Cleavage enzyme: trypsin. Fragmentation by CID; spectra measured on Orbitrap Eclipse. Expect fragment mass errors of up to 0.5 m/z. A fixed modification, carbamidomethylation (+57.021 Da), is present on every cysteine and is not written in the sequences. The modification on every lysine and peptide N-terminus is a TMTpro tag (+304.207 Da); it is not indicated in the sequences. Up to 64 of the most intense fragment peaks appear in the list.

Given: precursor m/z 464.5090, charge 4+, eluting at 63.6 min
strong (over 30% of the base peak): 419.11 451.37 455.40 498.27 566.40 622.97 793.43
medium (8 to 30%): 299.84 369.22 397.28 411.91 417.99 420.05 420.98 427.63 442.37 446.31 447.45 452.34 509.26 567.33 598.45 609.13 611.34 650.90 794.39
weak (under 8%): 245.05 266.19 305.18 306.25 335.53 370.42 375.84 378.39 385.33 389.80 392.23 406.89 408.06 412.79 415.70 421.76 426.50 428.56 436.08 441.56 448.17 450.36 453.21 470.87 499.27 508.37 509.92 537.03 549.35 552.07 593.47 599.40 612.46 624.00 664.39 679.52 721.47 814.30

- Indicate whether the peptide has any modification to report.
  No, there is none to report.

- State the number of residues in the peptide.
  13 residues in total.

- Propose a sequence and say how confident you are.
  {"HLDLAYNLLEGHR": "99%"}

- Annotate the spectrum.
  566.40 b7(2+), 622.97 b8(2+), 498.27 y4, 369.22 y3, 611.34 y5, 427.63 b5(2+), 650.90 y11(2+), 509.26 b6(2+), 442.37 b1, 499.27 y4 M+1, 612.46 y5 M+1